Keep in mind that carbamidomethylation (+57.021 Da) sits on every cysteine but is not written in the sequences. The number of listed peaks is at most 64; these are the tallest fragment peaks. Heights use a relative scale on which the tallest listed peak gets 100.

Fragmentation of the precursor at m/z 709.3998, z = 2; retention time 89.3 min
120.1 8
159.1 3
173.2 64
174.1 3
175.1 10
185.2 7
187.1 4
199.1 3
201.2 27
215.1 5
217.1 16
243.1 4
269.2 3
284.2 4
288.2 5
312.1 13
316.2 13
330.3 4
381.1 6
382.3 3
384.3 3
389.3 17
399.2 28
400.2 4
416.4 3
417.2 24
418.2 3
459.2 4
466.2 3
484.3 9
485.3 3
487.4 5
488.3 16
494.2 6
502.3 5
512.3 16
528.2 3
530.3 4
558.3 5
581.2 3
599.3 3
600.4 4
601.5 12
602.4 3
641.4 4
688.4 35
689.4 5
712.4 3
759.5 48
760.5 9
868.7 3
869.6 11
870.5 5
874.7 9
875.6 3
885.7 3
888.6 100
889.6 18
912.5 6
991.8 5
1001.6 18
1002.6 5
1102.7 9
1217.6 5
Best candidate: SIDTIEASLVTLR - secure, 99%
Mods: none
Formula: C61H108N16O22
Intensity explained: 73%
Bond coverage: 10 of 12
Source protein: ATP synthase subunit delta (atpH, A0A7Y7QVW6)
Position in protein: 33-45
Residues whose order the peaks leave open: S1-I2, T11-L12
Matched peaks:
mz,ion
175.1,y1
389.3,y3
488.3,y4
601.5,y5
688.4,y6
759.5,y7
888.6,y8
1001.6,y9
1102.7,y10
1217.6,y11
201.2,b2
316.2,b3
417.2,b4
530.3,b5
399.2,b4-H2O
512.3,b5-H2O
641.4,b6-H2O
712.4,b7-H2O
912.5,b9-H2O
173.2,a2
502.3,a5
418.2,b4 isotope
602.4,y5 isotope
689.4,y6 isotope
760.5,y7 isotope
889.6,y8 isotope
1002.6,y9 isotope

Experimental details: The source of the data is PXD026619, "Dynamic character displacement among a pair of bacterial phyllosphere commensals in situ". The study's record names Rhizobium sp. Leaf68 and Sphingomonas sp. Leaf257. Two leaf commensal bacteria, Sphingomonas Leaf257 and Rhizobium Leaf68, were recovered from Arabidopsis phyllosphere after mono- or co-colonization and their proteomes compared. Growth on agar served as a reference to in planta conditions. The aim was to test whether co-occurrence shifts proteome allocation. The proteins were cleaved with trypsin. Measured on Orbitrap Fusion (HCD). The fragment scans are low resolution (about ±0.5 m/z).